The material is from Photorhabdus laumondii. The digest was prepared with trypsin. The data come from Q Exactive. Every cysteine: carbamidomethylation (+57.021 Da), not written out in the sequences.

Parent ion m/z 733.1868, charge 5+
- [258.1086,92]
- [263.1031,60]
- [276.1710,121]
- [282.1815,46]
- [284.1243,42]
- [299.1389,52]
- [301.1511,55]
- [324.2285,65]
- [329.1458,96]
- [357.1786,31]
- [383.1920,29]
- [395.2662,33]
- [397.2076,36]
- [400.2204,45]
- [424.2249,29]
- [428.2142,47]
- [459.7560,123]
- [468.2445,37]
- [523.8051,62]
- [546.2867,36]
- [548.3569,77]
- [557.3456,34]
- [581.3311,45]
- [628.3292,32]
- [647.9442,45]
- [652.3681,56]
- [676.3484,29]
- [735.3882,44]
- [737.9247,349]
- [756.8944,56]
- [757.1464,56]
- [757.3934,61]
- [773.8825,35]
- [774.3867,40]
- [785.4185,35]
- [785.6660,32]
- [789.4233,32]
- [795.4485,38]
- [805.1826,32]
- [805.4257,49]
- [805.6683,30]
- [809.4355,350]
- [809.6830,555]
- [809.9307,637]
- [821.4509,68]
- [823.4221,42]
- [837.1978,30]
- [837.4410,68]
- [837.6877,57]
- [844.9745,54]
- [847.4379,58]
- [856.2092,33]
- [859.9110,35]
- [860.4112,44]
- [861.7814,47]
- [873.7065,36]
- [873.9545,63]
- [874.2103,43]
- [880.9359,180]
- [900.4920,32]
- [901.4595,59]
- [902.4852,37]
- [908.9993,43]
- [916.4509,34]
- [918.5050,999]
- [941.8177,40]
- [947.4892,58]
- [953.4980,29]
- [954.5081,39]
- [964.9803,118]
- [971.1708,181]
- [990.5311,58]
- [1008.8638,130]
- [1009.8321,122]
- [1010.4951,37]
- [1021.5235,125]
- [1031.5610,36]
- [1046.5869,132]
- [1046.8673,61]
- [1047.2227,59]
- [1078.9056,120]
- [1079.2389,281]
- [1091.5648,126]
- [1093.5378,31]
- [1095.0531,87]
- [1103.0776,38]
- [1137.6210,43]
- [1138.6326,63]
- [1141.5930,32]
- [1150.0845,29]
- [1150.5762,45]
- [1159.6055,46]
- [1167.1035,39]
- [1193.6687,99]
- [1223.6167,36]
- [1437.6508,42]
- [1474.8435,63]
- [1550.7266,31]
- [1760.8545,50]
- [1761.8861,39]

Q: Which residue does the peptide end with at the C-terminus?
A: Arginine [R].

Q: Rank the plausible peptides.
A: VAAGEPLLAQEHIESHYQVDPALFKPSADFLLR
Probability: 99%
Close rivals: none

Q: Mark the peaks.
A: y8+ at 918.5050, y13++ at 737.9247, y28+++ iso1 at 1079.2389, y25+++ at 971.1708, y9+ at 1046.5869, y26+++ at 1008.8638, y8++ at 459.7560, y28+++ at 1078.9056, y10+ at 1193.6687, AQE internal at 329.1458, AGE internal at 258.1086, y4+ at 548.3569, y7+ at 821.4509, PLL internal at 324.2285, y13+ at 1474.8435, y9++ at 523.8051, y17++ at 990.5311, y24+++ at 947.4892, PLLAQE internal at 652.3681, y15++ at 844.9745, b5+ at 428.2142, y22+++ at 861.7814, PAL internal at 282.1815, a5+ at 400.2204, y19+++ at 735.3882, y16++ at 908.9993, GEP internal at 284.1243, y20++ at 1167.1035, y14++ at 795.4485, GEPL internal at 397.2076, PALFK internal at 557.3456, PLLA internal at 395.2662, y8-H2O+ at 900.4920, VDPA internal at 383.1920

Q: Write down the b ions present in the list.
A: b5.